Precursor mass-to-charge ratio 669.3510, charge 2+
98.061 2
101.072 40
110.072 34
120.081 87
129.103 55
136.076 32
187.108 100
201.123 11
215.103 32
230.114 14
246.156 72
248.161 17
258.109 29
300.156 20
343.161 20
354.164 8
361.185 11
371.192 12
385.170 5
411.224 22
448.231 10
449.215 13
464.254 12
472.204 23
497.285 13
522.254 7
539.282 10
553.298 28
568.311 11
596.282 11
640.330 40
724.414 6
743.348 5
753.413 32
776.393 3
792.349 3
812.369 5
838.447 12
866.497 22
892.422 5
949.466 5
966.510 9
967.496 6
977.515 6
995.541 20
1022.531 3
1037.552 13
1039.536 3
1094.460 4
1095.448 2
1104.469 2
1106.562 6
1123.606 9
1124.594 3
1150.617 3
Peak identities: 248.16 (y2 +TK) | 411.22 (y3 +Y) | 539.28 (y4 +Q) | 640.33 (y5 +T) | 753.41 (y6 +L) | 866.50 (y7 +L) | 995.54 (y8 +E) | 1123.61 (y9 +Q) | 215.10 (b2 +DV) | 343.16 (b3 +Q) | 472.20 (b4 +E) | 129.10 (y1-H2O) | 522.25 (y4-NH3) | 553.30 (y9-H2O²⁺) | 187.11 (a2) | 230.11 (int. TQ) | 258.11 (int. QE) | 371.19 (int. QEL) | 101.07 (Imm-Q) | 136.08 (Imm-Y)
ID: DVQELLTQYTK 99%
Error: +0.0 ppm
Share of listed intensity explained: 57%
Bonds covered: 8 of 10
Protein: Signal recognition particle subunit SRP54 (Srp54, P14576)
Position in protein: 416-426
Protein's organism: Mus musculus
Residues the ladder does not order: D1-V2, T10-K11

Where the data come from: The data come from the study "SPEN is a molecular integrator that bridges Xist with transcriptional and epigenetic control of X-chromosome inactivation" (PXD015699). Taxon: Mus musculus. The sample: material: nuclear extract; extract: GFP-trap immunoprecipitate. Digestion protease: trypsin. Setup: Q Exactive HF-X, HCD.